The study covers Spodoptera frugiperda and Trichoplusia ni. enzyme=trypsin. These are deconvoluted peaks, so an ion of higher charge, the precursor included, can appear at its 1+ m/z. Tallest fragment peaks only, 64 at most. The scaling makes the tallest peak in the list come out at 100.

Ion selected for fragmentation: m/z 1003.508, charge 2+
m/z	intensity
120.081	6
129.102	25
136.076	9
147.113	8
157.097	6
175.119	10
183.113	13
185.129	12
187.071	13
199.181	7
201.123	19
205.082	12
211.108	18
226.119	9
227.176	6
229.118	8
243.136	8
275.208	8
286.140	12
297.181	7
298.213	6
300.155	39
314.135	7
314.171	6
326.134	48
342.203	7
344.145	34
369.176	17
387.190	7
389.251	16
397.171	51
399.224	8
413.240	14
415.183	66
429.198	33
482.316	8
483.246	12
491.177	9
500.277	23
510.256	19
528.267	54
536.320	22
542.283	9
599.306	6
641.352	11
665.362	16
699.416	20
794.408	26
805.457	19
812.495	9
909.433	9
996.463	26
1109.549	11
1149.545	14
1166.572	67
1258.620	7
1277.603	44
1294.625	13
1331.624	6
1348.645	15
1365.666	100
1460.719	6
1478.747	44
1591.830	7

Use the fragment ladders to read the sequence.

The neutral mass is 2005.001 Da for the 2+ precursor at m/z 1003.508.

y ladder (C-terminus first), start = water + proton (19.018):
y1 147.113: +128.095 = K
y2 275.208: +128.095 = K
y3 389.251: +114.043 = N
y4 536.320: +147.069 = F
y5 665.362: +129.042 = E
y6 794.408: +129.046 = E
y7 909.433: +115.025 = D
y8 996.463: +87.030 = S
y9 1109.549: +113.086 = L/I
y10 1166.572: +57.023 = G
y11 1294.625: +128.053 = Q
y12 1365.666: +71.041 = A
y13 1478.747: +113.081 = L/I
y14 1591.830: +113.083 = L/I
Last y -> MH+ (whole peptide): 414.18 = unidentified residues

Start at 1.007 (a proton) and follow the b series from the N-terminus:
b2 229.118: +228.111 = a gap (could be D + L/I, or E + V, or M + P, in either order)
b3 344.145: +115.027 = D
b4 415.183: +71.038 = A
b5 528.267: +113.084 = L/I
b6 641.352: +113.085 = L/I

These steps get as far as {228.111}DALLAQGLSDEEFNKK, leaving the gaps open. Each L may be isoleucine.

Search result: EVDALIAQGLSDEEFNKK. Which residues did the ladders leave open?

228.111 Da is EV, whose residues add up to 228.111.
Total: 2005.000 Da calculated, 2005.001 Da from the precursor.

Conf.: 99%
Ion assignments:
120.08: imm F
129.10: y1-18
147.11: y1
185.13: internal AL
187.07: internal DA
199.18: internal LI-28
201.12: a2
211.11: b2-18
227.18: internal LI
229.12: b2
275.21: y2
286.14: internal VDA
298.21: internal ALI
300.16: internal DAL
326.13: b3-18
344.15: b3
387.19: a4
389.25: y3
397.17: b4-18
399.22: internal VDAL
413.24: internal DALI
415.18: b4
510.26: b5-18
528.27: b5
536.32: y4
641.35: b6
665.36: y5
794.41: y6
909.43: y7
996.46: y8
1109.55: y9
1149.55: y10-17
1166.57: y10
1277.60: y11-17
1294.63: y11
1348.65: y12-17
1365.67: y12
1478.75: y13
1591.83: y14